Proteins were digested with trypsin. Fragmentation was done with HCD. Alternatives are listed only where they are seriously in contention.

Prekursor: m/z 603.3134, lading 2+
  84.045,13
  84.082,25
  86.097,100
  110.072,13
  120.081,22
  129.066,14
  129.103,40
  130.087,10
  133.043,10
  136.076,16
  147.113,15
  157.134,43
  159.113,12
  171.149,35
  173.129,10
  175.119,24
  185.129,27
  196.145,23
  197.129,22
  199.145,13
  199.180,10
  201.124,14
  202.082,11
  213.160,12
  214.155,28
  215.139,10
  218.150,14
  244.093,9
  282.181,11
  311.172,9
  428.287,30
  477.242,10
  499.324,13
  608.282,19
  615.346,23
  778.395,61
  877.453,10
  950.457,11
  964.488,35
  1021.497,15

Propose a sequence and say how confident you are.
ALAGDYPELTR, 99%

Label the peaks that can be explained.
84.05 is immonium E-H2O | 86.10 is immonium L/I | 136.08 is immonium Y | 157.13 is a_2 | 175.12 is y_1 | 185.13 is b_2 | 244.09 is internal AGD | 615.35 is y_5 | 950.46 is y_8 | 1021.50 is y_9

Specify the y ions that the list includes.
y1, y5, y8 and y9.

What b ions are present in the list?
b2.

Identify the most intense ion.
The ion immonium L/I accounts for m/z 86.097: the immonium ion of leucine or isoleucine.